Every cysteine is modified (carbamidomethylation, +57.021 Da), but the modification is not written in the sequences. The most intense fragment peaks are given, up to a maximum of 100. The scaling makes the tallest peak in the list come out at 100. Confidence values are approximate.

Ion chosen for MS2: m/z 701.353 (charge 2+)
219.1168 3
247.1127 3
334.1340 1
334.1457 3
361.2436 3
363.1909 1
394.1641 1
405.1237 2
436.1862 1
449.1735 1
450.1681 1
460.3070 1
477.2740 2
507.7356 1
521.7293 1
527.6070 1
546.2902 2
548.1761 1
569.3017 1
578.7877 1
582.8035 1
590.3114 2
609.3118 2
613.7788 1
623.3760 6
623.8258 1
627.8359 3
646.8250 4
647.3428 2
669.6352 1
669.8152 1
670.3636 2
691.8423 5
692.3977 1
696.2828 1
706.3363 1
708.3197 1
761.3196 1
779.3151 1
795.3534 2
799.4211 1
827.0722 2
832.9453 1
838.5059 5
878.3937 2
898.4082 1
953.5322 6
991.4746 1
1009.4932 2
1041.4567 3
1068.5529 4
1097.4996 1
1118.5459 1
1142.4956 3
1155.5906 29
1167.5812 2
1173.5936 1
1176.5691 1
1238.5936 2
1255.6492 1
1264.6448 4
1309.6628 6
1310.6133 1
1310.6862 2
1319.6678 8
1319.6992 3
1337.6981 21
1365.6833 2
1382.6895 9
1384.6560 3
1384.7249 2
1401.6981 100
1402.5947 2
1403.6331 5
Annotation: 361.2436 is y3 | 460.3070 is y4 | 623.3760 is y5 | 838.5059 is y7 | 953.5322 is y8 | 477.2740 is y8++ | 1068.5529 is y9 | 1155.5906 is y10 | 627.8359 is y11++ | 247.1127 is b2 | 334.1457 is b3 | 449.1735 is b4 | 779.3151 is b7 | 1041.4567 is b9 | 1142.4956 is b10 | 569.3017 is y10-H2O++ | 761.3196 is b7-H2O | 878.3937 is b8-CH4SO | 219.1168 is a2 | 1401.6981 is p | 405.1237 is int. SDDS
Possible peptides:
* M[Oxidation]VSDDSKYVTIK: 0.99
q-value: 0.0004; From protein: Biotin carboxyl carrier protein of acetyl-CoA carboxylase (accB, A0A3M7L821); Location: 76-87; Organism: Chryseobacterium nematophagum; Cleavage: one end was not made by the enzyme; Order not shown by the fragments: S6-K7, I11-K12

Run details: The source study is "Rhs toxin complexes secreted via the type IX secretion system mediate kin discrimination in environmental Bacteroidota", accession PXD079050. Taxon: Chryseobacterium nematophagum. Experimental condition: material: culture supernatant (secreted proteins); time: overnight culture; extract: TCA precipitation. The peptides result from digestion with trypsin. MS/MS acquired on timsTOF HT.